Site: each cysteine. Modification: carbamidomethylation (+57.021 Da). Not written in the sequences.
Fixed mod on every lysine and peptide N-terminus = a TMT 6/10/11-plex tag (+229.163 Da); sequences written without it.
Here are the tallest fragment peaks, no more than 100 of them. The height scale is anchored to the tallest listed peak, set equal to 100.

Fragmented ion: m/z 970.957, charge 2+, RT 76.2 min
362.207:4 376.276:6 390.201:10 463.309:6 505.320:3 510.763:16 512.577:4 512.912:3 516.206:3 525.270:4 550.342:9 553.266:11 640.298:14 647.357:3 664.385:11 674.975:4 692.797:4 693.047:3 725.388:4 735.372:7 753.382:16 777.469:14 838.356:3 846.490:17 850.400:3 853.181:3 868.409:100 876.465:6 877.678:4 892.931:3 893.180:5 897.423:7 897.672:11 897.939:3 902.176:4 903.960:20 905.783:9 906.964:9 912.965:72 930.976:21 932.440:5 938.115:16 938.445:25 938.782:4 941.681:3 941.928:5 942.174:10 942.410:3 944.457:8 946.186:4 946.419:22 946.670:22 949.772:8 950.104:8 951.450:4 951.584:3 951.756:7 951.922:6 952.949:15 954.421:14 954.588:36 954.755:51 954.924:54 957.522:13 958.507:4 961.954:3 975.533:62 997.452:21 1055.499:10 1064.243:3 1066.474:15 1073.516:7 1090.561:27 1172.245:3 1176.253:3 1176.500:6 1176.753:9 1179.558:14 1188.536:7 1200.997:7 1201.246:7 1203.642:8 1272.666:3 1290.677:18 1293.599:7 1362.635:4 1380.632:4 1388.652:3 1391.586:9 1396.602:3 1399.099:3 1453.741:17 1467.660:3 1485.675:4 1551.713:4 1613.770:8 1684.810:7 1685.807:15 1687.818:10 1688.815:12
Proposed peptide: CYSIDES(ph)LNSSK - 0.99
PTMs: phosphorylation on S7 | Elemental formula: C73[13C]8H132N17[15N]2O31PS | Calculated mass: 1939.9004 Da | Bond coverage: 11 of 11 | Organism: Plasmodium falciparum | Stretches of unproven order: none
Fragment annotation:
362.207	a1
376.276	y1
390.201	b1
463.309	y2
525.270	a2
550.342	y3
553.266	b2
640.298	b3
647.357	y4-NH3
664.385	y4
725.388	a4
735.372	b4-H2O
753.382	b4
777.469	y5
846.490	y6-H3PO4
850.400	b5-H2O
868.409	b5
961.954	p-H2O^2
975.533	y7-H3PO4
997.452	b6
1055.499	y7-H2O
1066.474	b7-H3PO4
1073.516	y7
1090.561	y8-H3PO4
1179.558	b8-H3PO4
1188.536	y8
1203.642	y9-H3PO4
1290.677	y10-H3PO4
1293.599	b9-H3PO4
1380.632	b10-H3PO4
1388.652	y10
1391.586	b9
1453.741	y11-H3PO4
1467.660	b11-H3PO4
1551.713	y11

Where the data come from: Sample origin: Plasmodium falciparum 3D7. Sample details: strain: 3D7 DiCre PP7-HA:loxP; material: schizonts (saponin-lysed parasite pellet); medium: RPMI 1640 with Albumax II in human erythrocytes; extract: SMOAC phosphopeptide enrichment, basic reversed-phase fractionation; tmt channels: vehicle (DMSO) vs rapamycin-induced PP7 disruption, 5 each; fraction: fraction 4. The sample was digested using trypsin. Run on Orbitrap Eclipse, fragmented with CID.